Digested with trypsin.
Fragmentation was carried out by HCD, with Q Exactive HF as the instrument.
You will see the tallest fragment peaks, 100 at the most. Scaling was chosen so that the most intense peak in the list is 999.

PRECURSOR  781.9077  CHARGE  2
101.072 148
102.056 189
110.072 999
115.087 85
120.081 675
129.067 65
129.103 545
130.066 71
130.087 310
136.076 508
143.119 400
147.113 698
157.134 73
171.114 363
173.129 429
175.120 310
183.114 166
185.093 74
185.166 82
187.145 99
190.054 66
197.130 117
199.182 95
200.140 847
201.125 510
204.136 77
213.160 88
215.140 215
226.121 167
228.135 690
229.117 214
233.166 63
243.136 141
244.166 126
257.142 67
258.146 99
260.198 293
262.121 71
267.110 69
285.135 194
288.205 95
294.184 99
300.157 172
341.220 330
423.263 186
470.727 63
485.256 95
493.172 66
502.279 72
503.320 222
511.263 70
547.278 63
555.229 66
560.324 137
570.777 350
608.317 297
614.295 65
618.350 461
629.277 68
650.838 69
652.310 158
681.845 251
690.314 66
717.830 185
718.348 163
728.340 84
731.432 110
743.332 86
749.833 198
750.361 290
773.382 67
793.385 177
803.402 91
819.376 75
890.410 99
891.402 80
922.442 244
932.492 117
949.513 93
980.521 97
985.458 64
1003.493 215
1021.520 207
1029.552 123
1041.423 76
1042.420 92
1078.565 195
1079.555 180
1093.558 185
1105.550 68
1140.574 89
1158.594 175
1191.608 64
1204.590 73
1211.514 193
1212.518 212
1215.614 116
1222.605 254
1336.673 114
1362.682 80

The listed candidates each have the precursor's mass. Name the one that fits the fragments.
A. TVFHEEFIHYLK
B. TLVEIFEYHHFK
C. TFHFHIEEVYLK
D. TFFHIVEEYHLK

A, which is TVFHEEFIHYLK. Matched ions (b and y): 18 for A, 3 for B, 5 for C and 5 for D.

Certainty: very high, 99%
Marked peaks: [(110.072, "immonium H"), (147.113, "y(1)"), (120.081, "immonium F"), (129.103, "y(1)-H2O"), (201.125, "b(2)"), (136.076, "immonium Y"), (173.129, "a(2)"), (570.777, "b(9) 2+"), (130.087, "y(1)-NH3"), (608.317, "y(9) 2+"), (260.198, "y(2)"), (681.845, "y(10) 2+"), (1003.493, "b(8)"), (1078.565, "y(8)"), (102.056, "immonium E"), (423.263, "y(3)"), (183.114, "b(2)-H2O"), (652.310, "b(10) 2+"), (560.324, "y(4)"), (932.492, "y(7)-NH3"), (1215.614, "y(9)"), (890.410, "b(7)"), (485.256, "b(4)"), (949.513, "y(7)"), (743.332, "b(6)"), (1362.682, "y(10)"), (773.382, "precursor-NH3 2+"), (614.295, "b(5)")]